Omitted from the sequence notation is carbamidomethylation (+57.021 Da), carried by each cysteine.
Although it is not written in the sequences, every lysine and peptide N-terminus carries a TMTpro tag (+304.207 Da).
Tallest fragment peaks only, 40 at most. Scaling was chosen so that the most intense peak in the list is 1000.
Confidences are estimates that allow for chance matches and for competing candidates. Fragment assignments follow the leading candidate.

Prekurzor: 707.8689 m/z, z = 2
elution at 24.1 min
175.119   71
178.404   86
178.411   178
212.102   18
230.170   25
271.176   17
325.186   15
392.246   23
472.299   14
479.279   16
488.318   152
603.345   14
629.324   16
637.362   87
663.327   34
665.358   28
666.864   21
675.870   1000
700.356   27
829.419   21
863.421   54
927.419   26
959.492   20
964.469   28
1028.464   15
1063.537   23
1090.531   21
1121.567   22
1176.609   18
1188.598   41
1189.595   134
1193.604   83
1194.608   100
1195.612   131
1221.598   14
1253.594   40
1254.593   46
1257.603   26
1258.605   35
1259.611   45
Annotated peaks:
y1: 175.12
y4: 488.32
y5: 603.35
b1: 392.25
b2: 479.28
b3: 665.36
b5: 927.42
b6: 1028.46
y2-NH3: 271.18
y8-CH4SO: 959.49
b5-CH4SO: 863.42
b6-CH4SO: 964.47
b7-CH4SO: 1063.54
a3: 637.36
p-CH4SO++: 675.87
Rank 1: SSWM[Oxidation]DTVIR
Certainty: high, 99%
Mods: oxidation on M4
Elemental formula: C55[13C]7H100N14[15N]2O19S
Error: -1.0 ppm
Intensity explained: 56%
Bonds covered: 7 of 8
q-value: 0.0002
Protein match: Dihydrolipoyllysine-residue acetyltransferase component of pyruvate dehydrogenase complex, mitochondrial (DLAT, P10515)
Taxon: Homo sapiens
Neutral mass: 1413.723 Da
Order taken from the database: V7-I8

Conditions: Organism of origin: Homo sapiens. Experimental condition: strain: HCT116; material: cell lysate; extract: soluble fraction after 48-58 °C heat gradient; multiplexed treatments: water control, O-acetyl-ADP-ribose, ADP-ribose, nicotinamide, NAD, AMP (1 mM each). Digested with trypsin. Fragmentation was carried out by HCD, with Orbitrap Fusion Lumos as the instrument.